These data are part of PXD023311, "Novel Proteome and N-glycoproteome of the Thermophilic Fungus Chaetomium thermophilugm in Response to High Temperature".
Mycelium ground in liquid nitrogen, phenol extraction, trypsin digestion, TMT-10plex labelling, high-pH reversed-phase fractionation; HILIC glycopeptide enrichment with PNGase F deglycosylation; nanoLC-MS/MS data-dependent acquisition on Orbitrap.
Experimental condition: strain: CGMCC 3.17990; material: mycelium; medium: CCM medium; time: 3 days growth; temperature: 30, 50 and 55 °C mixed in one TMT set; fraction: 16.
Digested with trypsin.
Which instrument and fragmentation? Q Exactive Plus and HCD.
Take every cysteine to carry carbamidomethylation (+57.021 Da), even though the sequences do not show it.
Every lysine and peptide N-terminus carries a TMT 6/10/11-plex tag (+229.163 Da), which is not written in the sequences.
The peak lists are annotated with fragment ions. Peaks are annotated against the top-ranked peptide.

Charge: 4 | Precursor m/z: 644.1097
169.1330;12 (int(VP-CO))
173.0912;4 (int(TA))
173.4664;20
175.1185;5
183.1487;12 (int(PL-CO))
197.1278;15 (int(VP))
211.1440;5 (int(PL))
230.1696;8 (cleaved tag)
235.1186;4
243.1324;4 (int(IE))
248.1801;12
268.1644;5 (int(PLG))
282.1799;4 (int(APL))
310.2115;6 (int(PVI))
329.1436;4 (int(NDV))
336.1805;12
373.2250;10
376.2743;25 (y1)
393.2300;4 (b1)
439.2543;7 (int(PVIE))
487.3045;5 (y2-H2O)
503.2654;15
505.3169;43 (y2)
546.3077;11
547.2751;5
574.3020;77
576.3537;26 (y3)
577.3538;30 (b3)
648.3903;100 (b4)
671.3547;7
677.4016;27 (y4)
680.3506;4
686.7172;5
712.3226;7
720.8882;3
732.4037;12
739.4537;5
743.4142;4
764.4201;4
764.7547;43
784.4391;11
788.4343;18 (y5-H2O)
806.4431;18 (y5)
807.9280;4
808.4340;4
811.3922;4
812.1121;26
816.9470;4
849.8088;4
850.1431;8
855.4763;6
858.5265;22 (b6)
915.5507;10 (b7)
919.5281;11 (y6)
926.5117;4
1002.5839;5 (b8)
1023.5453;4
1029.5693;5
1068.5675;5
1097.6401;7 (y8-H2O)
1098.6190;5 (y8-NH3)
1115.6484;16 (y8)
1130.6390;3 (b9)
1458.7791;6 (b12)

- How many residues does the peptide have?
  The peptide is 20 residues long.

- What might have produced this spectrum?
    YIAAPLGSQNDVPVIETAEK, probability 0.99